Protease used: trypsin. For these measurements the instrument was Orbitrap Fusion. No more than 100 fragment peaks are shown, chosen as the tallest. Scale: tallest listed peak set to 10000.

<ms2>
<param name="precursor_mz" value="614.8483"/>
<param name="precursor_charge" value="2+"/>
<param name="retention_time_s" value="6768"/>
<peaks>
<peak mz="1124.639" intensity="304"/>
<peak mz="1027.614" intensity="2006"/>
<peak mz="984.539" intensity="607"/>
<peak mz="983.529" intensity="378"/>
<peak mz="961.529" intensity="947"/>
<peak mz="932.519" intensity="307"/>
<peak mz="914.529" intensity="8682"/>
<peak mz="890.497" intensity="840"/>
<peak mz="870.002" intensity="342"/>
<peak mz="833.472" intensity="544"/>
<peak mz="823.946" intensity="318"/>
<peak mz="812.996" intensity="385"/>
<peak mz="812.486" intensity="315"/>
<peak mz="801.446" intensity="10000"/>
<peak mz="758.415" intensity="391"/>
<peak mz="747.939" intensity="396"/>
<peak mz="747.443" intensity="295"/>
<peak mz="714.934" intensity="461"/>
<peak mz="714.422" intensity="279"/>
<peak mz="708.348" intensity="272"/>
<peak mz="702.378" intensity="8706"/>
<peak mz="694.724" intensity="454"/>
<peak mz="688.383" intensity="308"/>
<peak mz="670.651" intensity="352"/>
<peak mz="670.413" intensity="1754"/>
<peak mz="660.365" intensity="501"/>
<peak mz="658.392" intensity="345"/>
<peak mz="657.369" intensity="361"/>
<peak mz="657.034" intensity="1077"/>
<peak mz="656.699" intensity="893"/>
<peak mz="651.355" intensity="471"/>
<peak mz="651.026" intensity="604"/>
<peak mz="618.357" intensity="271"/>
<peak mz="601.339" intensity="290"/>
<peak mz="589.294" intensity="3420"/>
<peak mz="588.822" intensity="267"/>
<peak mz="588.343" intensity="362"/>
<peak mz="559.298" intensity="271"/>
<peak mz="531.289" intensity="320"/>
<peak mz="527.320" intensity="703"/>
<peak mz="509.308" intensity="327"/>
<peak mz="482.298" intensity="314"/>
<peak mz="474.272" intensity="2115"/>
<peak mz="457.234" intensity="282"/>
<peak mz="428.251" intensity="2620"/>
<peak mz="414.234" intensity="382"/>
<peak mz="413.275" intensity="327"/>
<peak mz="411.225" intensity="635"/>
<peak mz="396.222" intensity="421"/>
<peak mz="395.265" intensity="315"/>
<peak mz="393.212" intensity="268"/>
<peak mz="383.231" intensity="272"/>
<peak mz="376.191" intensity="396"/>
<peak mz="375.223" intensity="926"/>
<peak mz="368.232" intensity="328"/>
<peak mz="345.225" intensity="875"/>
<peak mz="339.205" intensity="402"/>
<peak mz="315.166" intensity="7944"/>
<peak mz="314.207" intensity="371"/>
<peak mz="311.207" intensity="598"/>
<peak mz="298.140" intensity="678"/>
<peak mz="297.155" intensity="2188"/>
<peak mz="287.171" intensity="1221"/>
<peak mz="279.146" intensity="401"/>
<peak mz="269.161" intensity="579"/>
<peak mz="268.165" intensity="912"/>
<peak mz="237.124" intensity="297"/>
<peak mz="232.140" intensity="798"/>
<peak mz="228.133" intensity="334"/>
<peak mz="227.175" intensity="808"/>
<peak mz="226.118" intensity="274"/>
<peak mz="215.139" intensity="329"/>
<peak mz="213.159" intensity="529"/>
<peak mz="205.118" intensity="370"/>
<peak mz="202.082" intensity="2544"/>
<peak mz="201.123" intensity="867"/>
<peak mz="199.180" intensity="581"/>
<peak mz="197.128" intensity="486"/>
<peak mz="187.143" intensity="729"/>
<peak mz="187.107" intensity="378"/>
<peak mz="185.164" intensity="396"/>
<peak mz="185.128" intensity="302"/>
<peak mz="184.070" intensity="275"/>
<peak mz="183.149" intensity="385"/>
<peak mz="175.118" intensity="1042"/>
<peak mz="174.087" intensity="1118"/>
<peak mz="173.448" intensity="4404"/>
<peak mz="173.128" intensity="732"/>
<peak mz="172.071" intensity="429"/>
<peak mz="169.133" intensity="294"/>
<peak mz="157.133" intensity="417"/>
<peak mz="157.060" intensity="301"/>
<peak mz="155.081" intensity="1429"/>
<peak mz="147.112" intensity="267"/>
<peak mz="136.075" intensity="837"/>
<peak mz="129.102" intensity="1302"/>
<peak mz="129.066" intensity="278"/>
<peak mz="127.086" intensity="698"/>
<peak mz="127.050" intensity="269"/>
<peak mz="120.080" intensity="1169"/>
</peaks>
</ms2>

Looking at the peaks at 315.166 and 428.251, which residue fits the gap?
A residue mass of 113.084, that of leucine or isoleucine (L/I), matches the observed gap of 113.085.

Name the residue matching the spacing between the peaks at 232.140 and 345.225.
The spacing comes out at 113.085. That corresponds to leucine or isoleucine (L/I), residue mass 113.084.

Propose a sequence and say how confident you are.
  NSLLVLDEIGR: 99%

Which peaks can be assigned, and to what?
173.128 int SL-CO; 174.087 a2; 175.118 y1; 184.070 b2-H2O; 185.164 int LV-CO; 199.180 int LL-CO; 201.123 int SL; 202.082 b2; 213.159 int LV; 227.175 int LL; 232.140 y2; 287.171 a3; 297.155 b3-H2O; 298.140 b3-NH3; 314.207 int SLL; 315.166 b3; 345.225 y3; 411.225 b4-NH3; 413.275 int SLLV; 428.251 b4; 474.272 y4; 509.308 b5-H2O; 527.320 b5; 589.294 y5; 702.378 y6; 801.446 y7; 914.529 y8; 1027.614 y9

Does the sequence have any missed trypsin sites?
The peptide contains none.

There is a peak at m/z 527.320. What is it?
The ion observed at m/z 527.320 is b5. It represents the first 5 residues (NSLLV), charge 1+.

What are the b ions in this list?
b2, b3, b4 and b5.

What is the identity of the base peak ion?
What appears at m/z 801.446 is y7, namely the last 7 residues (VLDEIGR), charge 1+.